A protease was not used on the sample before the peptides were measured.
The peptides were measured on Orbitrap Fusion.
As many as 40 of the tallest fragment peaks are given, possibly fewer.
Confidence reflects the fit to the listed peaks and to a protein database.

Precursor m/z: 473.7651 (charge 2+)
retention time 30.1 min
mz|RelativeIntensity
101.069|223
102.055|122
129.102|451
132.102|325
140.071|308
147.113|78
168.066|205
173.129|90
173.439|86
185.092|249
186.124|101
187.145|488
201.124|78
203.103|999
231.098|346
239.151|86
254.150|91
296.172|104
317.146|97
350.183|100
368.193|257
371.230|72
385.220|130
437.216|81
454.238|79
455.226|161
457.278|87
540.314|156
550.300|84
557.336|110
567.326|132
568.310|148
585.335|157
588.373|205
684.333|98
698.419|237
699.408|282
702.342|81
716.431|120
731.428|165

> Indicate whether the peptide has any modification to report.
None.

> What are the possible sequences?
TEQGKASLI, probability 99%

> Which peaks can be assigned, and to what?
y1	132.102
y6	588.373
y7	716.431
b2	231.098
b7	702.342
y7-H2O	698.419
y7-NH3	699.408
b7-H2O	684.333
a2	203.103
internal QGKA	385.220
immonium E	102.055

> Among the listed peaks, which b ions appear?
b2 and b7.

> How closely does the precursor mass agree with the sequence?
Since the calculated m/z is 473.7638, the error works out to +2.7 ppm.

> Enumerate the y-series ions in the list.
y1, y6 and y7.

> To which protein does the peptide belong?
Serine/threonine-protein kinase 36 (STK36, Q9NRP7), residues 861 to 869.